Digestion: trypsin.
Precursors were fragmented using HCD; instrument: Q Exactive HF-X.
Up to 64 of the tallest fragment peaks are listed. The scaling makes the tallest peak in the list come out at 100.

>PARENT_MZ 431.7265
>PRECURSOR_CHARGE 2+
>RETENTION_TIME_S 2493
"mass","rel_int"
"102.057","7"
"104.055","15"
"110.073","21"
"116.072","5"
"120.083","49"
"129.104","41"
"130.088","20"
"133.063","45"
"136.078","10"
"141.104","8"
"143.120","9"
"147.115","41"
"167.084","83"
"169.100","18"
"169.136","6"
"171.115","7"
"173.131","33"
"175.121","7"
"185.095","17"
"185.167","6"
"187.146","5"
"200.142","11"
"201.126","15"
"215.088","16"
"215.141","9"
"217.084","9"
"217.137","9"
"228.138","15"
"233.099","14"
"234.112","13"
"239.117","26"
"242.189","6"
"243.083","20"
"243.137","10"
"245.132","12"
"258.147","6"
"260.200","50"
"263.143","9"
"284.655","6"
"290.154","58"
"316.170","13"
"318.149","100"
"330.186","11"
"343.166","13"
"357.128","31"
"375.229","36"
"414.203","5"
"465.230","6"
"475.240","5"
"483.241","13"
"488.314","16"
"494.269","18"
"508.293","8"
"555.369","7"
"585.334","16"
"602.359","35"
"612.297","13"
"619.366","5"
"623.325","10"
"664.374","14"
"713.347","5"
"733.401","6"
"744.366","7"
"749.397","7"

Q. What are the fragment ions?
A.
260.20 y2
147.12 y1
129.10 y1-H2O
375.23 y3
602.36 y5
357.13 b3-H2O
130.09 y1-NH3
243.08 b2-H2O
488.31 y4
585.33 y5-NH3
104.06 imm(M)
233.10 a2
343.17 internal NLD
102.06 a1
242.19 y2-H2O
733.40 y6

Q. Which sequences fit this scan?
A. EMNLDLK (almost certain)

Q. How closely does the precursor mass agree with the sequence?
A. Calculated m/z 431.7206 implies an error of +13.7 ppm.

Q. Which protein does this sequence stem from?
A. Purine nucleoside phosphorylase (RAK27_09320, A0AAW9K623, Carnobacterium maltaromaticum), residues 175 to 181.